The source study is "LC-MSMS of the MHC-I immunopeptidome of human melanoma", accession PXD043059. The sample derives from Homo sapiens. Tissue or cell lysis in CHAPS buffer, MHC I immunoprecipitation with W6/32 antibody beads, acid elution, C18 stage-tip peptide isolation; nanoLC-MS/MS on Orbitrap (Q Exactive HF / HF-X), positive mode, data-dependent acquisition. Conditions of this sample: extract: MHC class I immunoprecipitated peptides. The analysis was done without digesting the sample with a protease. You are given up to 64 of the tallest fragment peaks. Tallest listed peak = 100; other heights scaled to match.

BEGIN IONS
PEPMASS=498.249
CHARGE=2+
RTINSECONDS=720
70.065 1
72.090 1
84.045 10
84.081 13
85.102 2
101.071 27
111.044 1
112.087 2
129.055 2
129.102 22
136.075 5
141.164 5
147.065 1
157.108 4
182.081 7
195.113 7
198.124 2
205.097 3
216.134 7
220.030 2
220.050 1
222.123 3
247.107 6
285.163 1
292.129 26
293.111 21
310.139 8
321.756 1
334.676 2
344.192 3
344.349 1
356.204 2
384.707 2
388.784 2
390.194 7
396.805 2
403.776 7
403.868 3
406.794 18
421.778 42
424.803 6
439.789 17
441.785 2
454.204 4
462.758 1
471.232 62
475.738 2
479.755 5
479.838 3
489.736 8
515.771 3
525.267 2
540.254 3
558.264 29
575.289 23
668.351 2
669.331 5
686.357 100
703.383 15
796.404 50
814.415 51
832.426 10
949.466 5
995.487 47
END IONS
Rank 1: RQADSKQY
ID confidence: 99%
Close rivals: none close
PTMs: none
Calculated mass: 994.4832 Da
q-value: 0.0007
From protein: Protein OS-9 (OS9, Q13438)
Residues: 261-268
Species: Homo sapiens
Residues whose order the peaks leave open: R1-Q2
Peak labels: {"b6+": 686.357, "b4+": 471.232, "b7+": 814.415, "b7-H2O+": 796.404, "parent+": 995.487, "b5+": 558.264, "imm(Q)": 101.071, "y2-H2O+": 292.129, "y2-NH3+": 293.111, "imm(K-NH3)": 84.081, "imm(Q-NH3)": 84.045, "parent-NH3++": 489.736, "y2+": 310.139, "y1+": 182.081, "internal SK": 216.134, "b6-NH3+": 669.331, "imm(Y)": 136.075, "b4-NH3+": 454.204, "internal SKQ": 344.192, "b5-H2O+": 540.254, "b6-H2O+": 668.351, "y4+": 525.267, "b3+": 356.204, "b6-H2O++": 334.676, "internal SK-H2O": 198.124, "imm(R-NH3)": 112.087, "b2+": 285.163}